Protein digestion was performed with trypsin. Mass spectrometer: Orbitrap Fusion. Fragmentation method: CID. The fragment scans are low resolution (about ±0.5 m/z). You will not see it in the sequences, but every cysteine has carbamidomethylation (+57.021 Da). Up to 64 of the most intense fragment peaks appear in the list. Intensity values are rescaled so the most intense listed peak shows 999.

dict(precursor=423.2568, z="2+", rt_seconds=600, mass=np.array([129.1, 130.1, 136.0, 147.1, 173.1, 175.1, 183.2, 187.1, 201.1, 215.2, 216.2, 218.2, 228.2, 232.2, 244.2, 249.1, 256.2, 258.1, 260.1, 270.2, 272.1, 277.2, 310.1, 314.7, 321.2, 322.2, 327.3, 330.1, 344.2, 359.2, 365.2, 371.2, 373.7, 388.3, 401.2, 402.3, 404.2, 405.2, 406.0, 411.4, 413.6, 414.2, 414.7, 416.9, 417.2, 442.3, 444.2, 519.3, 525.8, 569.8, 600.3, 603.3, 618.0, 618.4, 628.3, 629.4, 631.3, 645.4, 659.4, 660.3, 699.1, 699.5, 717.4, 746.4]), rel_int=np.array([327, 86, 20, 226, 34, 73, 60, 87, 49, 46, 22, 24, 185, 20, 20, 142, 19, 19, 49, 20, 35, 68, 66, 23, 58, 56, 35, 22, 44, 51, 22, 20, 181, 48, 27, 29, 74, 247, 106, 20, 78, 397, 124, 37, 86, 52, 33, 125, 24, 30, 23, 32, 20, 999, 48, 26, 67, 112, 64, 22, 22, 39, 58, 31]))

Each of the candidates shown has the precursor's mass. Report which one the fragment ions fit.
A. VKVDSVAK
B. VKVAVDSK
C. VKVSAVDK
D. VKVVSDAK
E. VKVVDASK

Answer: A

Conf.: near certain, 98%
Identified fragments:
129.1 → y1-18
147.1 → y1
201.1 → y2-17
218.2 → y2
228.2 → b2
327.3 → b3
373.7 → y7^2
414.2 → prec-18^2
442.3 → b4
519.3 → y5
618.4 → y6
628.3 → b6
629.4 → b6 iso1
699.5 → b7
746.4 → y7